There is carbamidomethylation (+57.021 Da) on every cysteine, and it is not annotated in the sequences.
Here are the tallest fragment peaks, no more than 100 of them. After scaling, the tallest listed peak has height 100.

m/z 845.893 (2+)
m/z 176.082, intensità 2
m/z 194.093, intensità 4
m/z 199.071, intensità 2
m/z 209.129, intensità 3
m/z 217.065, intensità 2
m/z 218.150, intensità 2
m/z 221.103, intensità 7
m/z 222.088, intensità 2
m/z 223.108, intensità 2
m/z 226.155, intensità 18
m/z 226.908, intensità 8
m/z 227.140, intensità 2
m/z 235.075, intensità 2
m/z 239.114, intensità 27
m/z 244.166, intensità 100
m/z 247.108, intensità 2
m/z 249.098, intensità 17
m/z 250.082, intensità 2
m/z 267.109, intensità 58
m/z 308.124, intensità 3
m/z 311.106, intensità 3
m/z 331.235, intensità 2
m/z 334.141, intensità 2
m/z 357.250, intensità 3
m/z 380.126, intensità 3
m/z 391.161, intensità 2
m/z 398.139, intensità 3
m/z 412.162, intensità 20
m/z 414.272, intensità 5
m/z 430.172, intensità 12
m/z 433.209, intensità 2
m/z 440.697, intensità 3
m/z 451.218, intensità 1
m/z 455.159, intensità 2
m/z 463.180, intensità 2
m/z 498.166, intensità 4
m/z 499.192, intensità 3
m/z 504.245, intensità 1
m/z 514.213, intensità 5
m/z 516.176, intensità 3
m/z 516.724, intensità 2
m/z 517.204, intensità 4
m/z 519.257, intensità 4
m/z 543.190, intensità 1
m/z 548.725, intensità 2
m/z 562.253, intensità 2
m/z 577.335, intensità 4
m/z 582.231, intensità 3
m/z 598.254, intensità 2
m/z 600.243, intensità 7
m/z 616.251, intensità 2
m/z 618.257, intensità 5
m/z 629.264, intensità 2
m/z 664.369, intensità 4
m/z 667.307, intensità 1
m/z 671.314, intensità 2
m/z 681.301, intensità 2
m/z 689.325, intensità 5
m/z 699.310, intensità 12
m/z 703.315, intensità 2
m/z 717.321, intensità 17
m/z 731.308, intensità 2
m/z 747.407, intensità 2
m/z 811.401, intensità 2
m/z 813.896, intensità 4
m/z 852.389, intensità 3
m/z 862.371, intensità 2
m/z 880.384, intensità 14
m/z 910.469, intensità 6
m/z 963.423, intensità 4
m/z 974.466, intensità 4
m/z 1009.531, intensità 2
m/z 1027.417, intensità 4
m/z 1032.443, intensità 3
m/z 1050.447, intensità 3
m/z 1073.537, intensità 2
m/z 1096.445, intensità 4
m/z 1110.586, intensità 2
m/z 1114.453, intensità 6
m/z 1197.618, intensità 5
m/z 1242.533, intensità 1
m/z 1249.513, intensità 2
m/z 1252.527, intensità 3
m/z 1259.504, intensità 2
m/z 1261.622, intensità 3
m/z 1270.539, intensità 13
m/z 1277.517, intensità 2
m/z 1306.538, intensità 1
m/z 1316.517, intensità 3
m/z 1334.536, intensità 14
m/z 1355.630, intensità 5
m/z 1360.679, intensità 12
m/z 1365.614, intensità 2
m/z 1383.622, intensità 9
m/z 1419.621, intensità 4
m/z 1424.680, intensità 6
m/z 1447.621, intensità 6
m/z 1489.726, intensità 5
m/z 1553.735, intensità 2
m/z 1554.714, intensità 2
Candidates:
  HEYSTVYM[+15.9949]SYGIPK - very high, 99%
Mods: oxidation on M8; Formula: C77H111N17O24S; Explained intensity: 83%; Bond coverage: 11 of 13; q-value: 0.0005; Order taken from the database: H1-E2, P13-K14
Assignments: 217.065: internal M[+15.9949]S-H2O, 226.155: y2-H2O, 227.140: y2-NH3, 235.075: internal M[+15.9949]S, 239.114: a2, 244.166: y2, 249.098: b2-H2O, 267.109: b2, 308.124: internal SYG, 311.106: internal YM[+15.9949], 357.250: y3, 380.126: internal YM[+15.9949]S-H2O, 398.139: internal YM[+15.9949]S, 412.162: b3-H2O, 414.272: y4, 430.172: b3, 440.697: b7(2+), 451.218: internal YSTV, 455.159: internal M[+15.9949]SYG, 499.192: b4-H2O, 514.213: b8(2+), 517.204: b4, 548.725: b9-H2O(2+), 577.335: y5, 600.243: b5-H2O, 618.257: b5, 664.369: y6, 689.325: a6, 699.310: b6-H2O, 717.321: b6, 747.407: y7-CH4SO, 811.401: y7, 813.896: p-CH4SO(2+), 852.389: a7, 862.371: b7-H2O, 880.384: b7, 910.469: y8-CH4SO, 963.423: b8-CH4SO, 974.466: y8, 1009.531: y9-CH4SO, 1027.417: b8, 1050.447: b9-CH4SO, 1073.537: y9, 1096.445: b9-H2O, 1110.586: y10-CH4SO, 1114.453: b9, 1197.618: y11-CH4SO, 1249.513: a10, 1259.504: b10-H2O, 1261.622: y11, 1270.539: b11-CH4SO, 1277.517: b10, 1306.538: a11, 1316.517: b11-H2O, 1334.536: b11, 1360.679: y12-CH4SO, 1383.622: b12-CH4SO, 1419.621: a12, 1424.680: y12, 1447.621: b12, 1489.726: y13-CH4SO

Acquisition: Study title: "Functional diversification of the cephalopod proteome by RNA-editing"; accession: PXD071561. The sample was sourced from Doryteuthis pealeii. The study examines how extensive ADAR-mediated RNA editing in the squid Doryteuthis pealeii diversifies its proteome. Recoded peptides were measured by quantitative proteomics, together with acetylation, ADP-ribosylation and ubiquitin enrichments and matching abundance runs, to assess effects on protein stability, localization, modifications and activity. The protease here was trypsin. Fragmentation: HCD; instrument: Orbitrap Exploris 480.